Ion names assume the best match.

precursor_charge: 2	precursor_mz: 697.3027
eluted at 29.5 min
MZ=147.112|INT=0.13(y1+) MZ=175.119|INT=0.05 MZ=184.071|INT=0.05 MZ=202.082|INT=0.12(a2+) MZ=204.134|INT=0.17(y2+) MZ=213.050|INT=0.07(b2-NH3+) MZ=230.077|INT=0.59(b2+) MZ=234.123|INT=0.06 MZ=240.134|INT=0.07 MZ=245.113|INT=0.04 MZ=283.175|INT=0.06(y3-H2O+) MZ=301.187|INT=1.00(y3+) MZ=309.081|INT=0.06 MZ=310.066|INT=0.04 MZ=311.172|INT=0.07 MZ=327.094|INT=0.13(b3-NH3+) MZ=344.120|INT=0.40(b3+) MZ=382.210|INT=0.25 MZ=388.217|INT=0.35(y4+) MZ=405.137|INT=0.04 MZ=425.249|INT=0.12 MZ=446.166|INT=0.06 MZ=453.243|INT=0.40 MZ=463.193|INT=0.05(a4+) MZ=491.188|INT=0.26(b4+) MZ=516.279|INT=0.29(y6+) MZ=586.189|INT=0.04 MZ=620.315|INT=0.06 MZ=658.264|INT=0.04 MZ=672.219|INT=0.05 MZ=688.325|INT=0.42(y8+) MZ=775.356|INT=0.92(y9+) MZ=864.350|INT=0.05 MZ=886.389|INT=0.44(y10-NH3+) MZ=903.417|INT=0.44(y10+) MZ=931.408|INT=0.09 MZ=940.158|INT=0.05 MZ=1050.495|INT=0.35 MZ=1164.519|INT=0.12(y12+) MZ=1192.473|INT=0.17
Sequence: NDNFQSGDGASPGK
Match confidence: 0.99
Modified residues: none
Molecular formula: C56H84N18O24
Calculated mass: 1392.5906 Da
Precursor mass error: +0.2 ppm
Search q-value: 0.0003
Neutral mass: 1392.591 Da

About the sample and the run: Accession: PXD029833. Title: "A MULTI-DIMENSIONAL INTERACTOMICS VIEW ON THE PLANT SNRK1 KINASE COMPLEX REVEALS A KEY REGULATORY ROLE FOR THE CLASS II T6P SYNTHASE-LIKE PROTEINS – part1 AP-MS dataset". Derived from Arabidopsis thaliana. The peptides come from proteins digested with trypsin.